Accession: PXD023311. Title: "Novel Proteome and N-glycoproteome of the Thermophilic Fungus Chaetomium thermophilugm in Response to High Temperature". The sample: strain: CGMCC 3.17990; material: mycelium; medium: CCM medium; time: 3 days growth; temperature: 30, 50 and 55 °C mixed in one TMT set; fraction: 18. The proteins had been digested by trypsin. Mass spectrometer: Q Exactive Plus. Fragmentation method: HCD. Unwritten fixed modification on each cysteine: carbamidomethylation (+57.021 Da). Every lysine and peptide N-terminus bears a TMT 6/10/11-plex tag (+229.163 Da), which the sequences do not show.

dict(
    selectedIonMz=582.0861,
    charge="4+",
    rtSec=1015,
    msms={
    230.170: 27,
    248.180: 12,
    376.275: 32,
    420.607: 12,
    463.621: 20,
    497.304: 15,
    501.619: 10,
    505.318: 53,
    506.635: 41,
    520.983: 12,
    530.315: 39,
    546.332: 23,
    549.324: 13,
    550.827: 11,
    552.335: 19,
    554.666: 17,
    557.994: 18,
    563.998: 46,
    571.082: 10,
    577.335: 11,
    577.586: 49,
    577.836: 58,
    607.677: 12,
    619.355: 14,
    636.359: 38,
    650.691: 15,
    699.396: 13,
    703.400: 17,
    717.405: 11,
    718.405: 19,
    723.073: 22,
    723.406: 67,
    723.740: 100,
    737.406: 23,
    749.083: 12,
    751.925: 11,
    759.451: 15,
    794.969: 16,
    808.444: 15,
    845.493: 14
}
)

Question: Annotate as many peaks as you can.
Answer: y1+ (376.275), y2+ (505.318), y3+ (636.359), y4+ (737.406), y5+ (808.444), b4+++ (420.607), b5+++ (463.621), b6++ (759.451), b6+++ (506.635), b7++ (794.969), b7+++ (530.315), b8++ (845.493), b8+++ (563.998), b9+++ (607.677), b10+++ (650.691), precursor-H2O++++ (577.586), precursor-NH3++++ (577.836), intact tag (230.170)

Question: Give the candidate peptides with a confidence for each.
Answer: KWKEEEATMEK
Assignment confidence: firm, 99%

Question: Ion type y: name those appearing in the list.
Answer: y1, y2, y3, y4 and y5.

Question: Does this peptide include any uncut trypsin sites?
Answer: The sequence shows 2: after K1 and K3.